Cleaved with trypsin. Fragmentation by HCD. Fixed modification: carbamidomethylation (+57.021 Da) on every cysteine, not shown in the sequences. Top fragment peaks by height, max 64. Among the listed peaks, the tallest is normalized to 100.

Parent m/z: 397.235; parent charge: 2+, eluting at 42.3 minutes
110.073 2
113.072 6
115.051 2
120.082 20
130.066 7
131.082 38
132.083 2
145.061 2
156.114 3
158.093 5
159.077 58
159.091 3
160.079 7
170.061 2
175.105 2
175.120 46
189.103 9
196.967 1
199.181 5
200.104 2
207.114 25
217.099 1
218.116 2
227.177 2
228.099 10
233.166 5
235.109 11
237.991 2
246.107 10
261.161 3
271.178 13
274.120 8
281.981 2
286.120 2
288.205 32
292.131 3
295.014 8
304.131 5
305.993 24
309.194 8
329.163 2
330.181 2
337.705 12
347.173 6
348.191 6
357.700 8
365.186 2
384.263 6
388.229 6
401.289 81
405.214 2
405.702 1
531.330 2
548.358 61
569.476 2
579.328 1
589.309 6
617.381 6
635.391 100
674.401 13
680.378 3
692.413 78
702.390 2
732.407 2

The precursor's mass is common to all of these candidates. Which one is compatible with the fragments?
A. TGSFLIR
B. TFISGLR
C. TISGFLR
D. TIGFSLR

Candidate A.

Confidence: confident
What each peak is: 120.082 Imm-F | 131.082 a2 | 145.061 GS internal | 158.093 y1-NH3 | 159.077 b2 | 160.079 b2 iso1 | 175.120 y1 | 199.181 LI-CO internal | 207.114 SF-CO internal | 217.099 SF-H2O internal | 218.116 a3 | 227.177 LI internal | 228.099 b3-H2O | 233.166 FL-CO internal | 235.109 SF internal | 246.107 b3 | 261.161 FL internal | 271.178 y2-NH3 | 274.120 GSF-H2O internal | 288.205 y2 | 292.131 GSF internal | 309.194 y5-H2O++ | 330.181 SFL-H2O internal | 337.705 y6-H2O++ | 348.191 SFL internal | 384.263 y3-NH3 | 388.229 precursor-H2O++ | 401.289 y3 | 405.214 GSFL internal | 531.330 y4-NH3 | 548.358 y4 | 617.381 y5-H2O | 635.391 y5 | 674.401 y6-H2O | 692.413 y6